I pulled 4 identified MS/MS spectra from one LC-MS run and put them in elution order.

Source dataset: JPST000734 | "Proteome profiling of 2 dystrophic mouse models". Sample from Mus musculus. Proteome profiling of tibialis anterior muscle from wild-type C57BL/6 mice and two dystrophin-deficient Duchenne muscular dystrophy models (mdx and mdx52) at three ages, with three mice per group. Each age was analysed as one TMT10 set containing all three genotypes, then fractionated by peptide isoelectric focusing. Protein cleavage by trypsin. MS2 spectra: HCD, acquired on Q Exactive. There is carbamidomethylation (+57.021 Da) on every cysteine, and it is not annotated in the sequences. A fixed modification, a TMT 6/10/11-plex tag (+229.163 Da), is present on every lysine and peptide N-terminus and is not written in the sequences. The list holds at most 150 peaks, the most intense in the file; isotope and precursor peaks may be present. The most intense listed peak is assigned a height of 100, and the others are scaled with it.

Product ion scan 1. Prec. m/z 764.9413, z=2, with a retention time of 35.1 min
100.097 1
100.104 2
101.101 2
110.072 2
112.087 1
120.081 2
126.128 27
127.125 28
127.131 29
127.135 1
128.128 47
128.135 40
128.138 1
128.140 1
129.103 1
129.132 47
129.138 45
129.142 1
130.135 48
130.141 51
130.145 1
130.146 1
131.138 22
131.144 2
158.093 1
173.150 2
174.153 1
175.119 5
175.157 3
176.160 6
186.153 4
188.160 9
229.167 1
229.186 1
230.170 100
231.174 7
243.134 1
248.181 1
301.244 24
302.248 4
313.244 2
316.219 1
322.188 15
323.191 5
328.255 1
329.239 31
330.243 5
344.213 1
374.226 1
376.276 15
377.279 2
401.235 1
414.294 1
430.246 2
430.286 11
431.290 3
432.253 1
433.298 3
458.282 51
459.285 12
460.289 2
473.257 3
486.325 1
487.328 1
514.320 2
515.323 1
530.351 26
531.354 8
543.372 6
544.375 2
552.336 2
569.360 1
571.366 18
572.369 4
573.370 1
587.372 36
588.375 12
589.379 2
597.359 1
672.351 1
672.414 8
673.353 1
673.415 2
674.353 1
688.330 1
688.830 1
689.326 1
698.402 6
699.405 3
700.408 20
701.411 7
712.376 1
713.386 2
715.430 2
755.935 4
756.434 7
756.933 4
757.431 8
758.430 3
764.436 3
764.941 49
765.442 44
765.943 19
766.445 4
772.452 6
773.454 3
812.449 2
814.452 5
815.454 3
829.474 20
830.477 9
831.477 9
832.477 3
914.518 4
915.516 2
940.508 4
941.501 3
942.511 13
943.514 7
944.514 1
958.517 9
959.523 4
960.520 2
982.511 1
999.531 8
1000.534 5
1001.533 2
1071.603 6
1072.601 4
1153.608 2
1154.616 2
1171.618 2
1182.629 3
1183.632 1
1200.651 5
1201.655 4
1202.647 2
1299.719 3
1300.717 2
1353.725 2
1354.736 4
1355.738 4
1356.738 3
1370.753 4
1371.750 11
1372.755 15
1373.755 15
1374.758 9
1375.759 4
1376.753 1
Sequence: VELEGGQGPGK
ID confidence: almost certain, 99%
Not ruled out: -
Modifications: only the fixed ones
Error: +1.2 ppm
Explained intensity: 86%
Backbone bonds with an ion: 10 of 10
Peaks accounted for: whole tag (230.170), b2 (458.282), reporter ion (130.141), p^2+ (764.941), reporter ion (130.135), reporter ion (128.128), reporter ion (129.132), reporter ion (129.138), p^2+ isotope (765.442), reporter ion (128.135), y4 (587.372), b1 (329.239), reporter ion (127.131), reporter ion (127.125), reporter ion (126.128), y3 (530.351), a1 (301.244), reporter ion (131.138), b4 (700.408), y7 (829.474), p^2+ 2nd isotope (765.943), b3 (571.366), y1 (376.276), b7 (942.511), b2 isotope (459.285), y4 isotope (588.375), a2 (430.286), y7 2nd isotope (831.477), y8 (958.517), y7 isotope (830.477), y3 isotope (531.354), b8 (999.531), a4 (672.414), b5 (757.431), b7 isotope (943.514), whole tag isotope (231.174), b4 isotope (701.411), p-NH3^2+ (756.434), y9 (1071.603), y5-NH3 (698.402), a3 (543.372), y6 (772.452), b6 (814.452), b8 isotope (1000.534), y10 (1200.651), b1 isotope (330.243), a7 (914.518), y8 isotope (959.523), p-NH3^2+ isotope (756.933), y10 isotope (1201.655), p-H2O^2+ (755.935), b3 isotope (572.369), p^2+ 3rd isotope (766.445), y8-H2O (940.508), y9 isotope (1072.601), a1 isotope (302.248), y2 (433.298), y7 3rd isotope (832.477), b5 isotope (758.430), b6 isotope (815.454), y5-NH3 isotope (699.405), a2 isotope (431.290), y6 isotope (773.454), y10-H2O (1182.629), a7 isotope (915.516), y1 isotope (377.279), b2 2nd isotope (460.289), y10 2nd isotope (1202.647), a3 isotope (544.375), y8 2nd isotope (960.520), b8 2nd isotope (1001.533), a4 isotope (673.415), y5 (715.430), reporter ion (131.144), y4 2nd isotope (589.379), y7-NH3 (812.449), b10 isotope (1154.616), b10 (1153.608), reporter ion (130.145), reporter ion (130.146), reporter ion (129.142), b7 2nd isotope (944.514), b8-NH3 (982.511), reporter ion (127.135), b3 2nd isotope (573.370), y10-H2O isotope (1183.632), int. EL (243.134), y4-H2O (569.360), reporter ion (128.140), reporter ion (128.138)

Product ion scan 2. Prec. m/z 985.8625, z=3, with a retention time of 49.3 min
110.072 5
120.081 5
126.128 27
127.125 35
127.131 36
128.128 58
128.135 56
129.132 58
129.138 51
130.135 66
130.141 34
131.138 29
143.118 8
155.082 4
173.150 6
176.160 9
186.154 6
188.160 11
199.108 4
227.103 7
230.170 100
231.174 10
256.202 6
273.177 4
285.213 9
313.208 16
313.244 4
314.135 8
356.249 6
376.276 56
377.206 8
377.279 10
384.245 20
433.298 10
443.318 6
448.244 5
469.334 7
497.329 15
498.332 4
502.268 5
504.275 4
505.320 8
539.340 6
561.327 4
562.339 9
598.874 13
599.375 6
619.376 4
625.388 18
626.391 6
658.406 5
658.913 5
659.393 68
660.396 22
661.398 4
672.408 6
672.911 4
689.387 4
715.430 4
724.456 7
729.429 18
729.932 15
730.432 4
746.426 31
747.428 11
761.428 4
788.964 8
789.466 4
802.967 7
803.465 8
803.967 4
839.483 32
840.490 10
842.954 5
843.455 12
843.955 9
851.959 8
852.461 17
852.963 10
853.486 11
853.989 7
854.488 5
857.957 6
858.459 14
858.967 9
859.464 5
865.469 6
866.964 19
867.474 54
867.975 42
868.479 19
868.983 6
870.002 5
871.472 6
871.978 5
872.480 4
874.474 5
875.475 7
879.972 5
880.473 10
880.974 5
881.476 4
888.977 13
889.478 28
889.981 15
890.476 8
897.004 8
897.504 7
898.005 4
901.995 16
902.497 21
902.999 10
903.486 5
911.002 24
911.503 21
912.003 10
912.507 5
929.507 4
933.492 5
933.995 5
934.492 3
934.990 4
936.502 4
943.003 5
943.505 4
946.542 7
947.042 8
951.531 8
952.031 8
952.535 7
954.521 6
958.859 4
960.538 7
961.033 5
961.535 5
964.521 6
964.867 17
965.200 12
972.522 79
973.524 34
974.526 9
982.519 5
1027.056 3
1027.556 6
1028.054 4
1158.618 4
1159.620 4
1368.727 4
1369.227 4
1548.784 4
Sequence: M(ox)AIQVDKFNFESVPESPGEK
ID confidence: almost certain, 99%
Not ruled out: -
Modifications: oxidation on M1
Error: -0.4 ppm
Explained intensity: 55%
Backbone bonds with an ion: 16 of 19
Peaks accounted for: whole tag (230.170), y7 (972.522), y4 (659.393), reporter ion (130.135), reporter ion (129.132), reporter ion (128.128), reporter ion (128.135), y1 (376.276), reporter ion (129.138), reporter ion (127.131), reporter ion (127.125), reporter ion (130.141), y7 isotope (973.524), b6-CH4SO (839.483), y5 (746.426), reporter ion (131.138), reporter ion (126.128), y4 isotope (660.396), b2-CH4SO (384.245), b4-CH4SO (625.388), b3-CH4SO (497.329), y5 isotope (747.428), whole tag isotope (231.174), y1 isotope (377.279), b6-CH4SO isotope (840.490), y7 2nd isotope (974.526), y3 (562.339), y2 (505.320), b1 (377.206), int. PES (314.135), b5-CH4SO (724.456), y6 (875.475), y14^2+ isotope (1027.556), b4-CH4SO isotope (626.391), Imm-F (120.081), b2 (448.244), b12^2+ (943.003), b6 (903.486), b4 (689.387), y9 (1158.618), b3 (561.327), int. KFN (619.376), y14^2+ 2nd isotope (1028.054), y4 2nd isotope (661.398), b3-CH4SO isotope (498.332), b9^2+ (761.428), y12 (1548.784), b12^2+ isotope (943.505), y9 isotope (1159.620), y14^2+ (1027.056)

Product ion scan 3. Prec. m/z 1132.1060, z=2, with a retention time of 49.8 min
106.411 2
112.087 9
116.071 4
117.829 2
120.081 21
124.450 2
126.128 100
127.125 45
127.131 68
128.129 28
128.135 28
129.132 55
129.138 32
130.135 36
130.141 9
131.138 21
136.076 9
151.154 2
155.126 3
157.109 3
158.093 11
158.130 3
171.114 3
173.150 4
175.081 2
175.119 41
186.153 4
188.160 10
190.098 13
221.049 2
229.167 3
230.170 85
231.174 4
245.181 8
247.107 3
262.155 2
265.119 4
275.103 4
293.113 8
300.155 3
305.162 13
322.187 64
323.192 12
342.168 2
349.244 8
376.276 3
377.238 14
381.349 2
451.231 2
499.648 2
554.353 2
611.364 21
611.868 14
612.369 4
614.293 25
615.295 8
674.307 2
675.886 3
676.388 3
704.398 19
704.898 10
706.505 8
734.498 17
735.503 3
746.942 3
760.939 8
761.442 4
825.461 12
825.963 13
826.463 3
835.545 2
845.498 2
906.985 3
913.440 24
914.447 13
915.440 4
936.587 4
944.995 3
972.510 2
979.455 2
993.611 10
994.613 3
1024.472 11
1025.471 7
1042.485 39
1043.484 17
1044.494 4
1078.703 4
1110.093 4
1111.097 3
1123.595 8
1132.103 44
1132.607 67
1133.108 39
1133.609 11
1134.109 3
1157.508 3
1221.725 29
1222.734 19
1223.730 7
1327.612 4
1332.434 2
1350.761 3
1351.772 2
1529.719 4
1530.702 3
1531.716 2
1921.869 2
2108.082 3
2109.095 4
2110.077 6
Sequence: FKTTGLDEGLEYEFR
ID confidence: almost certain, 99%
Not ruled out: -
Modifications: only the fixed ones
Error: +1.6 ppm
Explained intensity: 91%
Backbone bonds with an ion: 14 of 14
Peaks accounted for: reporter ion (126.128), whole tag (230.170), reporter ion (127.131), p^2+ isotope (1132.607), y2 (322.187), reporter ion (129.132), reporter ion (127.125), p^2+ (1132.103), y1 (175.119), y8 (1042.485), p^2+ 2nd isotope (1133.108), reporter ion (130.135), reporter ion (129.138), b7 (1221.725), reporter ion (128.129), reporter ion (128.135), y4 (614.293), y7 (913.440), Imm-F (120.081), b7^2+ (611.364), reporter ion (131.138), b7 isotope (1222.734), b9^2+ (704.398), b2 (734.498), y8 isotope (1043.484), b7^2+ isotope (611.868), b1 (377.238), y2-NH3 (305.162), y7 isotope (914.447), b11^2+ isotope (825.963), y2 isotope (323.192), b11^2+ (825.461), y1-NH3 (158.093), p^2+ 3rd isotope (1133.609), y8-H2O (1024.472), b9^2+ isotope (704.898), b5 (993.611), Imm-Y (136.076), Imm-R-NH3 (112.087), reporter ion (130.141), b10^2+ (760.939), a1 (349.244), p-NH3^2+ (1123.595), int. EY (293.113), a2 (706.505), y4 isotope (615.295), y8-H2O isotope (1025.471), b7 2nd isotope (1223.730), y8 2nd isotope (1044.494), b7^2+ 2nd isotope (612.369), int. EY-CO (265.119), whole tag isotope (231.174), b10^2+ isotope (761.442), int. EY-H2O (275.103), b4 (936.587), y11 (1327.612), y13 (1529.719), b8 (1350.761), b11^2+ 2nd isotope (826.463), b8^2+ (675.886), b2 isotope (735.503), y1-H2O (157.109), y9 (1157.508), b5 isotope (994.613), int. EGL (300.155), b8^2+ isotope (676.388), int. GL (171.114), b12^2+ (906.985), b8 isotope (1351.772), y3 (451.231), b3 (835.545)

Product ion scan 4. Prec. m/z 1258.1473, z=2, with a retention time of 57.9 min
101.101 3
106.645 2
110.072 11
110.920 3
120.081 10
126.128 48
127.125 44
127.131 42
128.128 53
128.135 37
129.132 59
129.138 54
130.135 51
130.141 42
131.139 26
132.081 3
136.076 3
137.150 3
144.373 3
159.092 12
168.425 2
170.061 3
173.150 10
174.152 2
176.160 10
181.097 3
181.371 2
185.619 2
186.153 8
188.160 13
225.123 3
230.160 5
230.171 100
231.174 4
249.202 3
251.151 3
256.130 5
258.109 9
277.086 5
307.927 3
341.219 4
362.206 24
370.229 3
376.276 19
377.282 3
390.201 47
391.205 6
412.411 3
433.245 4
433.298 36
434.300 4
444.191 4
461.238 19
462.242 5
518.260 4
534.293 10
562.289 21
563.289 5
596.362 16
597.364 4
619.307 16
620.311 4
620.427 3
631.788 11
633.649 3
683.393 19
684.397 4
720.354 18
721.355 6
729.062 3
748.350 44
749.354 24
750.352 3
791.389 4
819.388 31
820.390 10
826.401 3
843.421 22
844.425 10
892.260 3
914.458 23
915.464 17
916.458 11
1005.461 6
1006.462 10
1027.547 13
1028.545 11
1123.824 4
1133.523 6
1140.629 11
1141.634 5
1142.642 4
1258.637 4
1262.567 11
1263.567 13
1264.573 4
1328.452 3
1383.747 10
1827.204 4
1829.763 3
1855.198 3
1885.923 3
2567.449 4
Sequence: CATGEAWQEILLACSYGK
ID confidence: almost certain, 99%
Not ruled out: -
Modifications: only the fixed ones
Error: +5.9 ppm
Explained intensity: 84%
Backbone bonds with an ion: 17 of 17
Peaks accounted for: whole tag (230.171), reporter ion (129.132), reporter ion (129.138), reporter ion (128.128), reporter ion (130.135), reporter ion (126.128), b1 (390.201), b5 (748.350), reporter ion (127.125), reporter ion (127.131), reporter ion (130.141), reporter ion (128.135), y2 (433.298), b6 (819.388), reporter ion (131.139), a1 (362.206), b5 isotope (749.354), y6 (914.458), y5 (843.421), b3 (562.289), y1 (376.276), b2 (461.238), y4 (683.393), a5 (720.354), y6 isotope (915.464), y3 (596.362), b4 (619.307), b9 isotope (1263.567), y7 (1027.547), Imm-W (159.092), y7 isotope (1028.545), y8 (1140.629), b9 (1262.567), y5 isotope (844.425), b6 isotope (820.390), a3 (534.293), int. QE (258.109), b7 (1005.461), b1 isotope (391.205), b8 (1133.523), a5 isotope (721.355), b3 isotope (563.289), b2 isotope (462.242), y8 isotope (1141.634), b9 2nd isotope (1264.573), a2 (433.245), a6 (791.389), y3 isotope (597.364), y4 isotope (684.397), y8 2nd isotope (1142.642), whole tag isotope (231.174), int. WQE (444.191), y2 isotope (434.300), b4 isotope (620.311), Imm-Y (136.076), y5-NH3 (826.401), y1 isotope (377.282), b5 2nd isotope (750.352)